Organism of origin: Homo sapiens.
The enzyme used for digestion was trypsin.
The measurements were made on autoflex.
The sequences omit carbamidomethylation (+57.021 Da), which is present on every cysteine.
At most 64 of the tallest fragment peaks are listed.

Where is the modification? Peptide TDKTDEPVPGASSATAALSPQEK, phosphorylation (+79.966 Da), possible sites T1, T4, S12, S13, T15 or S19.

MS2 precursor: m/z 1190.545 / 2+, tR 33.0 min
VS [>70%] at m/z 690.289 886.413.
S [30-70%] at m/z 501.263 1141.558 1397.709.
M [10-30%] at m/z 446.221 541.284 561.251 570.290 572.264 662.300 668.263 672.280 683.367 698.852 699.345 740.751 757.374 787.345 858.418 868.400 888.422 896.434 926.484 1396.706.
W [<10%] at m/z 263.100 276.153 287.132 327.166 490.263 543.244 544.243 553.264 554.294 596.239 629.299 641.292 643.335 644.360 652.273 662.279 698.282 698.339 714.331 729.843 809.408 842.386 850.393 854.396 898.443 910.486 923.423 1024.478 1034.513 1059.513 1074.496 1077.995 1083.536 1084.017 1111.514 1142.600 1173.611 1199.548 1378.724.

Modification at S19 explains y5 at 668.263 and y8 at 923.423; modification at T15 does not. On the basis of y5 at 668.263, y8 at 923.423 and y9 at 1024.478, the site that fits is S19, not S13. Modification at S19 explains y5 at 668.263, y8 at 923.423 and y9 at 1024.478; modification at S12 does not. The modified residue is S19: TDKTDEPVPGASSATAALS[Phospho]PQEK.

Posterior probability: 0.99
Ions assigned: y2 (276.153) | y4 (501.263) | y5 (668.263) | y8 (923.423) | y9 (1024.478) | b4 (446.221) | b5 (561.251) | b6 (690.289) | b7 (787.345) | b8 (886.413) | b11 (1111.514) | y5-H3PO4 (570.290) | y6-H3PO4 (683.367) | y9-H3PO4 (926.484) | y13-NH3(2+) (662.300) | y15-H3PO4 (1396.706) | y15-H3PO4(2+) (698.852) | b3-H2O (327.166) | b5-H2O (543.244) | b6-H2O (672.280) | b8-H2O (868.400) | a8 (858.418) | parent-H3PO4(2+) (1141.558) | y15-H3PO4 13C (1397.709)